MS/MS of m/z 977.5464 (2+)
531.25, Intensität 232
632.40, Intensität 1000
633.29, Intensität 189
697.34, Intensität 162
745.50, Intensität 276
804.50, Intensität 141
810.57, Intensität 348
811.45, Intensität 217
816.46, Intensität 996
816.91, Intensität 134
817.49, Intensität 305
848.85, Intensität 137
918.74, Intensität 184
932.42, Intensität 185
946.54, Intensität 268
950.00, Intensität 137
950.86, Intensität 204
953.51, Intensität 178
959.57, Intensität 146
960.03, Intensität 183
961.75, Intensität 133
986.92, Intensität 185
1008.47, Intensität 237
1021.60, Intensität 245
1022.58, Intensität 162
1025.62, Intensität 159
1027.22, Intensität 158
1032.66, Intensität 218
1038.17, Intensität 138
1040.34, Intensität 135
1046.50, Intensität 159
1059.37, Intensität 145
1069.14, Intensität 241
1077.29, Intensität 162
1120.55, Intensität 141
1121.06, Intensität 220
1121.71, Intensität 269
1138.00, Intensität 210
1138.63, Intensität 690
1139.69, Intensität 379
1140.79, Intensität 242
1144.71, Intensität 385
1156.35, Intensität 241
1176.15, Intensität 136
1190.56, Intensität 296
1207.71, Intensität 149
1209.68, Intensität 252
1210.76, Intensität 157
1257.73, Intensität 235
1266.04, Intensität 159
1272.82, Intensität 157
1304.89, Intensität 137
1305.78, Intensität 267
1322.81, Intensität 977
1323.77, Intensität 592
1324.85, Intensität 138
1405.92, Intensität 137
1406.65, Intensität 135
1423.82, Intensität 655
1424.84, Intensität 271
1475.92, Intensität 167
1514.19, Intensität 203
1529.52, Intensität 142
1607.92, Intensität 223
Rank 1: GALVQDIINTIALTAIEAQ 0.90
Formula: C86H148N22O29 | Theoretical neutral mass: 1953.0783 Da | Error: -0.0 ppm | Bonds covered: 8 of 18 | Protein's organism: Bifidobacterium longum | Residues whose order the peaks leave open: G1-I7, N9-T10, A15-I16, E17-Q19
Identified fragments:
531.25, Intensität 232 = y5
632.40, Intensität 1000 = y6
633.29, Intensität 189 = y6 13C
697.34, Intensität 162 = b7
745.50, Intensität 276 = y7
804.50, Intensität 141 = ?
810.57, Intensität 348 = b8
811.45, Intensität 217 = b8 13C
816.46, Intensität 996 = y8
816.91, Intensität 134 = ?
817.49, Intensität 305 = ?
848.85, Intensität 137 = ?
918.74, Intensität 184 = ?
932.42, Intensität 185 = ?
946.54, Intensität 268 = ?
950.00, Intensität 137 = ?
950.86, Intensität 204 = ?
953.51, Intensität 178 = ?
959.57, Intensität 146 = ?
960.03, Intensität 183 = ?
961.75, Intensität 133 = ?
986.92, Intensität 185 = ?
1008.47, Intensität 237 = b10-NH3
1021.60, Intensität 245 = ?
1022.58, Intensität 162 = ?
1025.62, Intensität 159 = b10
1027.22, Intensität 158 = ?
1032.66, Intensität 218 = ?
1038.17, Intensität 138 = ?
1040.34, Intensität 135 = ?
1046.50, Intensität 159 = ?
1059.37, Intensität 145 = ?
1069.14, Intensität 241 = ?
1077.29, Intensität 162 = ?
1120.55, Intensität 141 = ?
1121.06, Intensität 220 = ?
1121.71, Intensität 269 = b11-NH3
1138.00, Intensität 210 = ?
1138.63, Intensität 690 = b11
1139.69, Intensität 379 = b11 13C
1140.79, Intensität 242 = ?
1144.71, Intensität 385 = y11
1156.35, Intensität 241 = ?
1176.15, Intensität 136 = ?
1190.56, Intensität 296 = ?
1207.71, Intensität 149 = ?
1209.68, Intensität 252 = b12
1210.76, Intensität 157 = b12 13C
1257.73, Intensität 235 = y12
1266.04, Intensität 159 = ?
1272.82, Intensität 157 = ?
1304.89, Intensität 137 = ?
1305.78, Intensität 267 = b13-NH3
1322.81, Intensität 977 = b13
1323.77, Intensität 592 = b13 13C
1324.85, Intensität 138 = ?
1405.92, Intensität 137 = ?
1406.65, Intensität 135 = ?
1423.82, Intensität 655 = b14
1424.84, Intensität 271 = b14 13C
1475.92, Intensität 167 = ?
1514.19, Intensität 203 = ?
1529.52, Intensität 142 = ?
1607.92, Intensität 223 = b16

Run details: Organisms in this study: Bifidobacterium longum subsp. infantis and Bifidobacterium longum subsp. infantis ATCC 15697 = JCM 1222 = DSM 20088. The sample: strain: ATCC 15697 (UMA 272); material: cells; medium: modified MRS with L-cysteine 0.03% only; time: mid-exponential phase. Proteins were digested with trypsin. Which instrument? Orbitrap Fusion. MS2 resolution: low (0.5 m/z tolerance).